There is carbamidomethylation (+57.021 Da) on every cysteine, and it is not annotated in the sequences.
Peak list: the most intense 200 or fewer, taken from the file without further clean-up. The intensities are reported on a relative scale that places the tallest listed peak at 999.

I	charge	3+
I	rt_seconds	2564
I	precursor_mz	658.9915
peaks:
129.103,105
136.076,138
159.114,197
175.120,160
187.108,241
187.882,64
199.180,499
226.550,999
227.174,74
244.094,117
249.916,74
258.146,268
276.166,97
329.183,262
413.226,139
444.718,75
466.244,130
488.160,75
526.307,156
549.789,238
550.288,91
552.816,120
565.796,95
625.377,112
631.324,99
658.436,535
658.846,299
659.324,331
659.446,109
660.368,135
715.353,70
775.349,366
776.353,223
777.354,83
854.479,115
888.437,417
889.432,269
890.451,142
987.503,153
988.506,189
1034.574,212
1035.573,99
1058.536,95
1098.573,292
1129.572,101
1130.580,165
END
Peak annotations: 175.120 [y1]; 276.166 [y2]; 413.226 [y3]; 526.307 [y4]; 625.377 [y5]; 854.479 [y7]; 1098.573 [y9]; 549.789 [y9++]; 631.324 [y10++]; 227.174 [b2]; 1034.574 [y9-CH4SO]; 199.180 [a2]; 329.183 [TQV internal]; 488.160 [DQDE internal]; 136.076 [immonium Y]; 550.288 [y9++ M+1]; 1035.573 [y9-CH4SO M+1]
Matches: {"LIDQDEYPM(ox)TQVIHTR": 0.98}
Theoretical neutral mass: 1973.9517 Da
Matched intensity: 32%
Backbone bonds with an ion: 9 of 15
Precursor neutral mass: 1973.953 Da

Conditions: Sample origin: Fomitopsis pinicola. The proteins were cleaved with trypsin. Data were collected on Orbitrap Exploris 480.